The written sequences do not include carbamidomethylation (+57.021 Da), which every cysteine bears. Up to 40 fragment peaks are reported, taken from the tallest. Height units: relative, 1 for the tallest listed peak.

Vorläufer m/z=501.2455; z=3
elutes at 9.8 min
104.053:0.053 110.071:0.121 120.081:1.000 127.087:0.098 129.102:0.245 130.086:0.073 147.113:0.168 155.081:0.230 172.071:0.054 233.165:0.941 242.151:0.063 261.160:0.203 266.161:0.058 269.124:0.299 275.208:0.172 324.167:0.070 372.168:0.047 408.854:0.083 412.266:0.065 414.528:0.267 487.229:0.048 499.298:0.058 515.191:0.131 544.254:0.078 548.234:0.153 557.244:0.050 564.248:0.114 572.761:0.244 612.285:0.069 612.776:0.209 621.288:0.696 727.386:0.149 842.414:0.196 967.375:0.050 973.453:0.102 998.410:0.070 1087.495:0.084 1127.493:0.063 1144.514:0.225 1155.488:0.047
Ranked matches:
  IFPGNMDNNSHKK | 99%
Modifications: none | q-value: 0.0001 | Observed mass: 1500.715 Da | Residues the ladder does not order: I1-F2
Marked peaks: 104.053 = immonium M, 110.071 = immonium H, 120.081 = immonium F, 127.087 = int. PG-CO, 129.102 = y1-H2O, 130.086 = y1-NH3, 147.113 = y1, 155.081 = int. PG, 172.071 = int. GN, 233.165 = a2, 261.160 = b2, 266.161 = int. HK, 269.124 = int. PGN, 275.208 = y2, 412.266 = y3, 414.528 = y11(3+), 487.229 = y8(2+), 499.298 = y4, 515.191 = int. PGNMD, 544.254 = y9(2+), 564.248 = y10-NH3(2+), 572.761 = y10(2+), 612.285 = y11-H2O(2+), 612.776 = y11-NH3(2+), 621.288 = y11(2+), 727.386 = y6, 842.414 = y7, 973.453 = y8, 1087.495 = y9, 1127.493 = y10-NH3, 1144.514 = y10

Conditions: The protease used was trypsin. The mass spectrometer was Orbitrap Exploris 480.